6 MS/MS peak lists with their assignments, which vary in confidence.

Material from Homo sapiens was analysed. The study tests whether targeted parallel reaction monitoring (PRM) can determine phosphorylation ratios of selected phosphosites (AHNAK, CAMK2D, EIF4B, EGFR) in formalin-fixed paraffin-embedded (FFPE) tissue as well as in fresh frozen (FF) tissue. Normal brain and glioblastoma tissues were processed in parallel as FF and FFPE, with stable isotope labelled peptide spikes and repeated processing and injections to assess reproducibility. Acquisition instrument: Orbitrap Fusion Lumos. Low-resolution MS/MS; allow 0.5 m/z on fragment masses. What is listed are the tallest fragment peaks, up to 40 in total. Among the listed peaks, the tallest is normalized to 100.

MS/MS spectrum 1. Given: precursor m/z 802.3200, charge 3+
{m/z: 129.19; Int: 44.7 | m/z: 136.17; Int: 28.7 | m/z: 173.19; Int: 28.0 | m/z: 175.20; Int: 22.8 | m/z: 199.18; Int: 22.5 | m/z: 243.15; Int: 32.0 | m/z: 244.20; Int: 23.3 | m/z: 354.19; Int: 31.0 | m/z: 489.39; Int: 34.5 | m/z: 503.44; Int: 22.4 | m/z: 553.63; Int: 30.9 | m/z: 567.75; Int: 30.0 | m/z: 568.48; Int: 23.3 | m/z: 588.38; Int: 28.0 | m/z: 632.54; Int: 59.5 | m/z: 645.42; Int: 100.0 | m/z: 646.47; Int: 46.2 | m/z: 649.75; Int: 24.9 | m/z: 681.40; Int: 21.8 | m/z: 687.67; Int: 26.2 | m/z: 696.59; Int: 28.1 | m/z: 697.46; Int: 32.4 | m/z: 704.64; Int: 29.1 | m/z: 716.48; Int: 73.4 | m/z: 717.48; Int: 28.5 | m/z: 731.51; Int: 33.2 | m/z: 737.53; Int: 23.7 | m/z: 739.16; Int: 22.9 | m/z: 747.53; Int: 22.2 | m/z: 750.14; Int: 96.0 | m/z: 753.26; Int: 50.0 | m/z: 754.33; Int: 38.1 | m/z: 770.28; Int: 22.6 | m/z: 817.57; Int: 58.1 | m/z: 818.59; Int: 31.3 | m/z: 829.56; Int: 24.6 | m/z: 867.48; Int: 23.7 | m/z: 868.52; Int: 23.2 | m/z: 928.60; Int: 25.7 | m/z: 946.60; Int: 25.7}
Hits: no reliable match

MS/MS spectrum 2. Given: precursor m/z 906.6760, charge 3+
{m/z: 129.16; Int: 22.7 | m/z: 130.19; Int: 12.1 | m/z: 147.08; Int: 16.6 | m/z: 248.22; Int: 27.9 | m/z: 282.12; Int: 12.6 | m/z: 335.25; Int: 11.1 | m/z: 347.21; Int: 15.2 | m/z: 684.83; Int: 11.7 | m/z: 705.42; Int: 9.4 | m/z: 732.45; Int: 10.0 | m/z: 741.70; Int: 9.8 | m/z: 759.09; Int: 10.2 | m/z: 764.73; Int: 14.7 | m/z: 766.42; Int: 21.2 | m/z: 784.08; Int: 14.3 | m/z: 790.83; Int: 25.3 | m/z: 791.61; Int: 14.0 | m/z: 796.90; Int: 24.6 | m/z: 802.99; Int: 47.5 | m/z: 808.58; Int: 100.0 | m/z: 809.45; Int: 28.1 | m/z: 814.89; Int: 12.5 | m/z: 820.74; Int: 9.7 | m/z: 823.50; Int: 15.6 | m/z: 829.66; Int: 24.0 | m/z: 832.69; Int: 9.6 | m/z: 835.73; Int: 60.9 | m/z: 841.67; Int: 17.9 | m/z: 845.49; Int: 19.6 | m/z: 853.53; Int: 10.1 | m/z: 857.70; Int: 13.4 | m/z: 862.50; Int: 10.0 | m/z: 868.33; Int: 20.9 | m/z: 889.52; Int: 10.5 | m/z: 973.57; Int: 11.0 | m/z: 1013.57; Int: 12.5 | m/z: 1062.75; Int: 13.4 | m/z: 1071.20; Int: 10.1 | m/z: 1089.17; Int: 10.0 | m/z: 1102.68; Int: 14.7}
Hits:
  ETS[Phospho]VS[Phospho]KEDTDHEEKAS[Phospho]NEDVTK | speculative, 25%
  ET[Phospho]SVS[Phospho]KEDTDHEEKAS[Phospho]NEDVTK | speculative, 25%
  ET[Phospho]S[Phospho]VSKEDTDHEEKAS[Phospho]NEDVTK | speculative, 15%
  ETS[Phospho]VSKEDT[Phospho]DHEEKAS[Phospho]NEDVTK | speculative, 10%
  other | speculative, 25%
The site of the modification is ambiguous.
Ion assignments for the first candidate:
{m/z: 129.16; Int: 22.7 y1-H2O | m/z: 130.19; Int: 12.1 ? | m/z: 147.08; Int: 16.6 y1 | m/z: 248.22; Int: 27.9 y2 | m/z: 282.12; Int: 12.6 ? | m/z: 335.25; Int: 11.1 ? | m/z: 347.21; Int: 15.2 y3 | m/z: 684.83; Int: 11.7 y12-H3PO4++ | m/z: 705.42; Int: 9.4 y6 | m/z: 732.45; Int: 10.0 ? | m/z: 741.70; Int: 9.8 ? | m/z: 759.09; Int: 10.2 ? | m/z: 764.73; Int: 14.7 ? | m/z: 766.42; Int: 21.2 ? | m/z: 784.08; Int: 14.3 ? | m/z: 790.83; Int: 25.3 ? | m/z: 791.61; Int: 14.0 ? | m/z: 796.90; Int: 24.6 ? | m/z: 802.99; Int: 47.5 ? | m/z: 808.58; Int: 100.0 ? | m/z: 809.45; Int: 28.1 ? | m/z: 814.89; Int: 12.5 ? | m/z: 820.74; Int: 9.7 ? | m/z: 823.50; Int: 15.6 ? | m/z: 829.66; Int: 24.0 ? | m/z: 832.69; Int: 9.6 ? | m/z: 835.73; Int: 60.9 ? | m/z: 841.67; Int: 17.9 y14++ | m/z: 845.49; Int: 19.6 y8-H3PO4 | m/z: 853.53; Int: 10.1 ? | m/z: 857.70; Int: 13.4 ? | m/z: 862.50; Int: 10.0 ? | m/z: 868.33; Int: 20.9 ? | m/z: 889.52; Int: 10.5 ? | m/z: 973.57; Int: 11.0 y9-H3PO4 | m/z: 1013.57; Int: 12.5 ? | m/z: 1062.75; Int: 13.4 y18-H3PO4++ | m/z: 1071.20; Int: 10.1 ? | m/z: 1089.17; Int: 10.0 ? | m/z: 1102.68; Int: 14.7 ?}

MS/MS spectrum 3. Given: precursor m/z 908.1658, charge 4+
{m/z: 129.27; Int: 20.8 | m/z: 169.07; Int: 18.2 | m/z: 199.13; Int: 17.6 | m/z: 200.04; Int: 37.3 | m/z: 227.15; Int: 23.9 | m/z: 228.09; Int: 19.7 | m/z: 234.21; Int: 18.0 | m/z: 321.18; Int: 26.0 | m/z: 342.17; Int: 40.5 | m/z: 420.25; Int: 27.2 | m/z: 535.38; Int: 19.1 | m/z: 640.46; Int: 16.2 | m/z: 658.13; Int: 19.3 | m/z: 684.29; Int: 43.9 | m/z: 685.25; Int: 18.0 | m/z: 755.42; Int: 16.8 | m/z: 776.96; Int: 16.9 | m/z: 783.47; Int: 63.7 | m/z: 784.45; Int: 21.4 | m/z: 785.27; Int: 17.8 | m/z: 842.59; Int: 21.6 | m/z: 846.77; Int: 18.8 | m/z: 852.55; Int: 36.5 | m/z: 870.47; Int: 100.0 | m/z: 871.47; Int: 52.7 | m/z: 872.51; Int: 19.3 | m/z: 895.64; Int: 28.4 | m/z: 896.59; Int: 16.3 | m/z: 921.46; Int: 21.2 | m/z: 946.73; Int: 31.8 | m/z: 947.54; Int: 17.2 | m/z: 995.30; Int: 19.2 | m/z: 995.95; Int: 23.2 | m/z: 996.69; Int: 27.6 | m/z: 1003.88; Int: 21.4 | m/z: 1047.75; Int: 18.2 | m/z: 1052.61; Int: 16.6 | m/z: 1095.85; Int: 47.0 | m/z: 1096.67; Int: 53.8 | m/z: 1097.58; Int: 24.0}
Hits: no reliable match

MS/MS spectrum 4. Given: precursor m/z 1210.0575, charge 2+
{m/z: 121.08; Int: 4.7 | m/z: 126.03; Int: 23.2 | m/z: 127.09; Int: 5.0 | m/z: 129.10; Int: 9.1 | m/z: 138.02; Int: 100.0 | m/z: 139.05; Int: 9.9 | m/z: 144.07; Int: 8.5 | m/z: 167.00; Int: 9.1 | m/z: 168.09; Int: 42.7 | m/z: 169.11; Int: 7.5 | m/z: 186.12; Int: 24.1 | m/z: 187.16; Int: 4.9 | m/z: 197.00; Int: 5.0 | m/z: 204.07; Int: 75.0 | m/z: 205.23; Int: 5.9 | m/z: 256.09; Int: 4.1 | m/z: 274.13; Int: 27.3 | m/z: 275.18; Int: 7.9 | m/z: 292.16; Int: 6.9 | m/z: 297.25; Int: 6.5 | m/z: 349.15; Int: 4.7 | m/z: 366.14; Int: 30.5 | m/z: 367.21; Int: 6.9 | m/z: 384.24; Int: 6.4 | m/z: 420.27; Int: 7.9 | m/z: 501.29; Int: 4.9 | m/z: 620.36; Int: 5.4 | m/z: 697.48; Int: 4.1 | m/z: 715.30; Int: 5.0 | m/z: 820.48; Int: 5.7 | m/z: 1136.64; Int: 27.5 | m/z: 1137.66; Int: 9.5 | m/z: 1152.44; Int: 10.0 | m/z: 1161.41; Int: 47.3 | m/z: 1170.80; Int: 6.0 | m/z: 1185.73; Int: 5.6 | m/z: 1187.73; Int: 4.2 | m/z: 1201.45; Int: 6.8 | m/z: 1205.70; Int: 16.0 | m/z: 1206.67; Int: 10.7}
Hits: no confident match

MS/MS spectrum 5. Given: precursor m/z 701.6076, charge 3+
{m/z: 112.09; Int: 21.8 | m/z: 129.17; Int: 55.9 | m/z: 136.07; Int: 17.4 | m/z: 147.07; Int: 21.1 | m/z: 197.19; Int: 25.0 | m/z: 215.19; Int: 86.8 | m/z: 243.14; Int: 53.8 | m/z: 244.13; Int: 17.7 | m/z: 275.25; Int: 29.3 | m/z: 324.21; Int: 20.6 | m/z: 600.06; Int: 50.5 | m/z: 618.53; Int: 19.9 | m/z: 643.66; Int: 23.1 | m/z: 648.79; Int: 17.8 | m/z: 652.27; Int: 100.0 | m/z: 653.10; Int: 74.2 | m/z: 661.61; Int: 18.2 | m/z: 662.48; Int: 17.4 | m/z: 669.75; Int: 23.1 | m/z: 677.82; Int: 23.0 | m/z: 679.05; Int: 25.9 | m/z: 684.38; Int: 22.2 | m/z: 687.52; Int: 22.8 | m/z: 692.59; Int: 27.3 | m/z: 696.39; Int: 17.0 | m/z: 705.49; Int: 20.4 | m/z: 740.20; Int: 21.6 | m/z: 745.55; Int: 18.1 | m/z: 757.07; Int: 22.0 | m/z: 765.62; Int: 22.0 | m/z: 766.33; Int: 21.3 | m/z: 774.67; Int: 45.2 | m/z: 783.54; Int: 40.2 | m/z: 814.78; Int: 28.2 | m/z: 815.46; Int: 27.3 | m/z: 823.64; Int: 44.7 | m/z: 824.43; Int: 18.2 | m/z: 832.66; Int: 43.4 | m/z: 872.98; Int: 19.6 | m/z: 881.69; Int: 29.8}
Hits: unidentified

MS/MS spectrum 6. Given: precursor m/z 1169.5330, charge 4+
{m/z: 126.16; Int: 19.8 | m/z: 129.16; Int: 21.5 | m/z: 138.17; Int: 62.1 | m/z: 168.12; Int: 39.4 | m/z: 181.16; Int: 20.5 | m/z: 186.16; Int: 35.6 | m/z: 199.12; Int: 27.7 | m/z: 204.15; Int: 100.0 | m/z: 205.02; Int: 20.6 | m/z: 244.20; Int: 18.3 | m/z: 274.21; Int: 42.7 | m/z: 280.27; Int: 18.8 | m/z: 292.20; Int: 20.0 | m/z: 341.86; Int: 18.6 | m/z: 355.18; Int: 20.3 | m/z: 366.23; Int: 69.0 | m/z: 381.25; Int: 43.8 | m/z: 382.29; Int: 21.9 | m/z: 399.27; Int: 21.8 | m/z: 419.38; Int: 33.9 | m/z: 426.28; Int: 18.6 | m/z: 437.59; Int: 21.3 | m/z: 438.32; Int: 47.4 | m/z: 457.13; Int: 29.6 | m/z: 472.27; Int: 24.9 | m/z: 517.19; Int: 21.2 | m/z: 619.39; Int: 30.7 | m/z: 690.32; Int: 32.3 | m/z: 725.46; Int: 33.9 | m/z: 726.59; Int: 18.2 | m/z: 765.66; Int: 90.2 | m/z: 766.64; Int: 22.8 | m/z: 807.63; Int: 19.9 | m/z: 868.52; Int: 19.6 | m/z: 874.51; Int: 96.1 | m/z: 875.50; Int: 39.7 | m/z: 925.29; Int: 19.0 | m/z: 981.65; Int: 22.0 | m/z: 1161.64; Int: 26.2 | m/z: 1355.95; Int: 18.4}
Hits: unassigned